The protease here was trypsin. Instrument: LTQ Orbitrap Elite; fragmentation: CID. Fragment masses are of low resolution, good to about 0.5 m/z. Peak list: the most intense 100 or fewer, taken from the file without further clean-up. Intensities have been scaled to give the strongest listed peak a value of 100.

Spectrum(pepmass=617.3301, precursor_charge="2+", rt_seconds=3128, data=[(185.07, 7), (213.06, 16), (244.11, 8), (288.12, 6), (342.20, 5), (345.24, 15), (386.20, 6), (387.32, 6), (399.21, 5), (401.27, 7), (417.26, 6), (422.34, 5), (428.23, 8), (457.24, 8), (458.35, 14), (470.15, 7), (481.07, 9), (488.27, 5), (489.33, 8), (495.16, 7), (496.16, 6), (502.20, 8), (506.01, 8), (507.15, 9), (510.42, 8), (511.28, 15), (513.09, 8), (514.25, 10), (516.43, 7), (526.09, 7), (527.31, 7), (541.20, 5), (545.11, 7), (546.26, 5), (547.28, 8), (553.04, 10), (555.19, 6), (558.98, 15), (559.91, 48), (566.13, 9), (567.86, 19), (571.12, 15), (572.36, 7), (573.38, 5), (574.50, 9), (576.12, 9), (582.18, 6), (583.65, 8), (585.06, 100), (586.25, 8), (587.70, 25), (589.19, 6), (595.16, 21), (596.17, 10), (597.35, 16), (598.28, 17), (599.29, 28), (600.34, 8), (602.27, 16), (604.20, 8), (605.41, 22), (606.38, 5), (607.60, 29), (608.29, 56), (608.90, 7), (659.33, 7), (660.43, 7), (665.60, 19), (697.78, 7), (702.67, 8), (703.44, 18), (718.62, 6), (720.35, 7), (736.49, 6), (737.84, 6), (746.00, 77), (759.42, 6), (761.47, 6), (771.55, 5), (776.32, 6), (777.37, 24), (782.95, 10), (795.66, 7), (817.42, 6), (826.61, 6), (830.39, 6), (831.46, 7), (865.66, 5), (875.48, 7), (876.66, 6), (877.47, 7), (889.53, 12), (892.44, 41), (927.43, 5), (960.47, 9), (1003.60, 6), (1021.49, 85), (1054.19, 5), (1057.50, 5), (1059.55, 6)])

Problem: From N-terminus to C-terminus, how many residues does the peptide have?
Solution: The peptide is 11 residues long.

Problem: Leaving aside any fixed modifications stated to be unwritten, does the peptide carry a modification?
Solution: Modifications to report: none.

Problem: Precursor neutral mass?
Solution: Mass (neutral) 1232.646 Da, computed as (m/z − 1.00728) × 2.

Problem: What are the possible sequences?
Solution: VLEDGDFLAVR - 99%

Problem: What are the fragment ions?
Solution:
185.07: a2
213.06: b2
342.20: b3
345.24: y3
457.24: b4
458.35: y4
511.28: y9²⁺
514.25: b5
558.98: y10-H2O²⁺
567.86: y10²⁺
605.41: y5
606.38: y5 iso1
608.29: p-H2O²⁺
720.35: y6
759.42: y7-H2O
776.32: b7
777.37: y7
889.53: b8
892.44: y8
960.47: b9
1021.49: y9
1059.55: b10

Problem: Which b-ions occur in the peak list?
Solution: b2, b3, b4, b5, b7, b8, b9 and b10.